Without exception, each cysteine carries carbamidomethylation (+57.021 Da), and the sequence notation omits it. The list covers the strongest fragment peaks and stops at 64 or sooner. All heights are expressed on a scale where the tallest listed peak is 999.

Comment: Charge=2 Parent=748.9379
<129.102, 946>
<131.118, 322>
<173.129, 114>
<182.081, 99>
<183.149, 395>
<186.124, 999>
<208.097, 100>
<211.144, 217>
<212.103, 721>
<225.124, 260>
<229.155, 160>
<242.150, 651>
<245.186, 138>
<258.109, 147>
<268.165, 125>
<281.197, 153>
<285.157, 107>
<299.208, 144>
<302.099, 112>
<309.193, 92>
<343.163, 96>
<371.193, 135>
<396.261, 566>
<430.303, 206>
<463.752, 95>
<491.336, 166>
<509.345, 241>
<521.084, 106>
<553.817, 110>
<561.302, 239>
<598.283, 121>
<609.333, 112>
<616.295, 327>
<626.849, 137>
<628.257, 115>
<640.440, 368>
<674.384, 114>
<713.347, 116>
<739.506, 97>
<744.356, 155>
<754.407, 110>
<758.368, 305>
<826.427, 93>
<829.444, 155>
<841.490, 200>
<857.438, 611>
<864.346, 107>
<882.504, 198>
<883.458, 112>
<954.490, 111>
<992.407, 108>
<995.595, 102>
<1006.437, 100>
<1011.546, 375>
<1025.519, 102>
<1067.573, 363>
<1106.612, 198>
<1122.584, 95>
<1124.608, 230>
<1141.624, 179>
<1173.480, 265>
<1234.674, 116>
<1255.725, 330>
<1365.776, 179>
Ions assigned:
245.186 y2 +LL
430.303 y4 +GK
640.440 y6 +PI
739.506 y7 +V
1255.725 y12
242.150 b2 +IQ
371.193 b3 +E
758.368 b7
857.438 b8 +V
954.490 b9 +P
1067.573 b10 +I
626.849 b12^2+ +GK
1365.776 b13 +L
225.124 b2-NH3
1234.674 b12-H2O
674.384 b13-H2O^2+
829.444 a8
268.165 internal PIG
299.208 internal IGK
396.261 internal PIGK
509.345 internal PIGKL
Proposed sequence: IQEGSKDVPIGKLL (0.99)
PTMs: none
Formula: C67H117N17O21
Calculated monoisotopic mass: 1495.8610 Da
Error: +0.2 ppm
Matched intensity: 37%
Bonds covered: 8 of 13
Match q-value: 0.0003
Protein match: Dihydrolipoyllysine-residue acetyltransferase component of pyruvate dehydrogenase complex, mitochondrial (dlat-1, Q19749)
Position in protein: 136-149
Protein's organism: Caenorhabditis elegans
Order taken from the database: I1-Q2, G4-D7, G11-K12

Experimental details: Sample species: Caenorhabditis elegans. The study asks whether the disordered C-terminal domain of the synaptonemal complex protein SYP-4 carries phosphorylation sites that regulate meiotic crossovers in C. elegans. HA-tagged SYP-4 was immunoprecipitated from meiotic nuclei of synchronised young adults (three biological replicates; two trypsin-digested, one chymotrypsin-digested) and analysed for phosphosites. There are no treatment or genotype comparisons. Conditions of this sample: strain: syp-4::ha(ie29); gfp::cosa-1(meIs8); genotype: HA-tagged SYP-4, GFP-tagged COSA-1; material: meiotic nuclei from germline; time: young adult (48 hours after L1); medium: peptone-enriched nematode growth medium with E. coli OP50; treatment: bait: anti-HA antibody (SYP-4::HA); extract: anti-HA immunoprecipitation, in-gel digestion. Cleaved with chymotrypsin.